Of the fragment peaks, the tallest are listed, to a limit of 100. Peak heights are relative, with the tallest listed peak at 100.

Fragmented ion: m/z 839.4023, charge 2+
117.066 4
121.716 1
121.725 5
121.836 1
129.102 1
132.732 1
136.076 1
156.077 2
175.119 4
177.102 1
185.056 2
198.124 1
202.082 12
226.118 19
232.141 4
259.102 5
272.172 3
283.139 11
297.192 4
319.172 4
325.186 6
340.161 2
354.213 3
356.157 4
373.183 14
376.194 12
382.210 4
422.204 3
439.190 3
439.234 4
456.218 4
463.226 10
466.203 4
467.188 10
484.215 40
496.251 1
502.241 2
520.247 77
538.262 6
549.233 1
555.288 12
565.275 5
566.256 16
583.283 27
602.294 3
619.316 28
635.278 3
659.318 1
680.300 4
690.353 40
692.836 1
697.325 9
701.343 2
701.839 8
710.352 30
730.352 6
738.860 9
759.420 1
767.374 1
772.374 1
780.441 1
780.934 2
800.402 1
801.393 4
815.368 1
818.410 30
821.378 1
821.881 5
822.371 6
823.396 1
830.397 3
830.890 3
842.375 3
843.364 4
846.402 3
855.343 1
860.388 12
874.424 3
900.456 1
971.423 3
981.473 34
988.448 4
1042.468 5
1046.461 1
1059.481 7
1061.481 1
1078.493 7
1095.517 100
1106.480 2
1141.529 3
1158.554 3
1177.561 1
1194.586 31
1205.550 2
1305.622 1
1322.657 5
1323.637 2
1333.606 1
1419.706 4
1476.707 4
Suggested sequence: (+57.02)-SGGPQVNYQAVGSGSGR, weak, 40%
Neutral mass: 1676.790 Da
Assigned peaks: a(1) (117.066), immonium Y (136.076), y(1) (175.119), int. PQ-CO (198.124), b(2) (202.082), int. PQ (226.118), y(2) (232.141), b(3) (259.102), int. GPQ (283.139), y(3) (319.172), int. PQV (325.186), int. GGPQ (340.161), b(4) (356.157), y(4) (376.194), int. GPQV (382.210), a(5) (456.218), y(5) (463.226), b(5)-H2O (466.203), b(5)-NH3 (467.188), b(5) (484.215), y(6)-H2O (502.241), y(6) (520.247), a(6) (555.288), b(6)-H2O (565.275), b(6)-NH3 (566.256), b(6) (583.283), y(7)-NH3 (602.294), y(7) (619.316), b(7)-NH3 (680.300), y(8) (690.353), b(7) (697.325), y(14)-H2O²⁺ (701.343), y(14)-NH3²⁺ (701.839), y(14)²⁺ (710.352), y(15)-NH3²⁺ (730.352), y(15)²⁺ (738.860), y(16)²⁺ (767.374), y(9)-H2O (800.402), y(9) (818.410), parent-H2O²⁺ (830.397), parent-NH3²⁺ (830.890), b(8)-H2O (842.375), b(8)-NH3 (843.364), b(8) (860.388), b(9)-NH3 (971.423), y(10) (981.473), b(9) (988.448), b(10)-NH3 (1042.468), b(10) (1059.481), y(11)-NH3 (1078.493), y(11) (1095.517), b(11)-NH3 (1141.529), b(11) (1158.554), y(12)-NH3 (1177.561), y(12) (1194.586), y(13)-NH3 (1305.622), y(14) (1419.706), y(15) (1476.707)

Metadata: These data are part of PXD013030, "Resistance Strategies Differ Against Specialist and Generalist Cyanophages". Sample conditions: organism: Synechococcus; treatment: cyanophage infection. Peptides were produced with trypsin as the protease. The peptide ions were fragmented by HCD; the mass spectrometer was Q Exactive.